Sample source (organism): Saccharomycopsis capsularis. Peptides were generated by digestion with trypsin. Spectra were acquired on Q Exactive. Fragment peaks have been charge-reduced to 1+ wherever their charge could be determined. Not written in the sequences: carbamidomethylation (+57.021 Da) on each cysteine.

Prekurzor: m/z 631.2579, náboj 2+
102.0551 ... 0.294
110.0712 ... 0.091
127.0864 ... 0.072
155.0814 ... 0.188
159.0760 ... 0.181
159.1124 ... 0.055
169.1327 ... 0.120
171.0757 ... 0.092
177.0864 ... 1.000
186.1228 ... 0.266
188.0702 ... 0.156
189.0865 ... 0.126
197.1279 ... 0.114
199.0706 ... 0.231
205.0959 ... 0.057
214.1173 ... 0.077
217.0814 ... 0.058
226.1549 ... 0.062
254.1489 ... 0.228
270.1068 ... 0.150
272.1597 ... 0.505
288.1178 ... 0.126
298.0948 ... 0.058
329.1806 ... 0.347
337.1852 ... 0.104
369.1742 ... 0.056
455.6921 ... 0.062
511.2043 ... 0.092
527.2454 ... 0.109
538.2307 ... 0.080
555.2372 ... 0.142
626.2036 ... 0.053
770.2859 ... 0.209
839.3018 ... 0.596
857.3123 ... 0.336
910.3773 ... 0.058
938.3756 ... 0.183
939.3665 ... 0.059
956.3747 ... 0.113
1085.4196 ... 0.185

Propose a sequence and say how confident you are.
NVCHGSDSVESA, very high

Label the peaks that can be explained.
102.0551 imm(E) | 110.0712 imm(H) | 159.0760 y2-H2O | 177.0864 y2 | 186.1228 a2 | 189.0865 int ES-CO | 199.0706 int ES-H2O | 214.1173 b2 | 217.0814 int ES | 288.1178 y3-H2O | 298.0948 int CH | 511.2043 b4 | 770.2859 b7 | 839.3018 b8-H2O | 857.3123 b8 | 938.3756 b9-H2O | 939.3665 b9-NH3 | 956.3747 b9 | 1085.4196 b10

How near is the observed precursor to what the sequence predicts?
From the calculated m/z, 631.2593, an error of -2.2 ppm follows.

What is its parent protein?
Nucleoside diphosphate kinase (DASC09_031640, A0AAV5QMH7, Saccharomycopsis crataegensis), residues 115 to 126.

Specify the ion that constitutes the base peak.
mz=177.0864; ion=y2; description=the last 2 residues (SA), charge 1+

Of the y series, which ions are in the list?
y2.